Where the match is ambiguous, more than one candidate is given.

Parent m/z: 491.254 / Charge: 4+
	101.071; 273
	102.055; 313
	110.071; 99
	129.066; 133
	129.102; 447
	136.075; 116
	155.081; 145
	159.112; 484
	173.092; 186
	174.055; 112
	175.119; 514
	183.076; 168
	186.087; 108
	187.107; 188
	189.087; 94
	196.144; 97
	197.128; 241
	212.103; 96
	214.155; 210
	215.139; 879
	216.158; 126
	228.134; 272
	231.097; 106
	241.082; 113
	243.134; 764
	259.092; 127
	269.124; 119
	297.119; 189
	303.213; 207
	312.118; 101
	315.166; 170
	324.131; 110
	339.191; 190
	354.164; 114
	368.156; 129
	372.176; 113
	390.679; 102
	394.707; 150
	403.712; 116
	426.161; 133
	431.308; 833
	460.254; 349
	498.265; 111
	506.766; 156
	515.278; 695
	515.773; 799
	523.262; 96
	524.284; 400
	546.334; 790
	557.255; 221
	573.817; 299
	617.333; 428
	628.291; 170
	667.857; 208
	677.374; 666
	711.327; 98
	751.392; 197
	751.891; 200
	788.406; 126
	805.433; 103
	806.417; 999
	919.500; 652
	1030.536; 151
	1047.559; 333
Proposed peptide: LEEAGGATSVQIEMN[Deamidated]KKR
Probability correct: 0.98
Other candidates: nothing close
Formula: C81H140N24O30S | Calculated mass: 1960.9888 Da | Matched intensity: 83% | Residues the ladder does not order: L1-E2, A4-G6
What each peak is:
101.071 imm(Q)
102.055 imm(E)
129.066 int. AG
155.081 int. AT-H2O
159.112 int. SV-CO
173.092 int. AT
175.119 y1
186.087 int. AGG
187.107 int. SV
189.087 int. TS
215.139 a2
216.158 y3++
228.134 int. VQ
231.097 int. EE-CO
241.082 int. EE-H2O
243.134 b2
259.092 int. EE
303.213 y2
315.166 int. SVQ
339.191 y5++
354.164 b3-H2O
372.176 b3
394.707 y6-H2O++
403.712 y6++
431.308 y3
460.254 y7++
515.278 y8-H2O++
515.773 y8-NH3++
524.284 y8++
546.334 y4
557.255 b6
573.817 y9++
617.333 y10++
628.291 b7
667.857 y11++
677.374 y5
711.327 b8-H2O
751.392 y14-H2O++
751.891 y14-H2O++ iso1
788.406 y6-H2O
806.417 y6
919.500 y7
1030.536 y8-NH3
1047.559 y8

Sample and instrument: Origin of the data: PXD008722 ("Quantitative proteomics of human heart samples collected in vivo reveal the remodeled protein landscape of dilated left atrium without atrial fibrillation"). The material is from Homo sapiens. Sample details: material: right atrium biopsy; clinical group: mitral valve regurgitation; fraction: 11. Protein digestion was performed with trypsin. For these measurements the instrument was Q Exactive and fragmentation was done by HCD.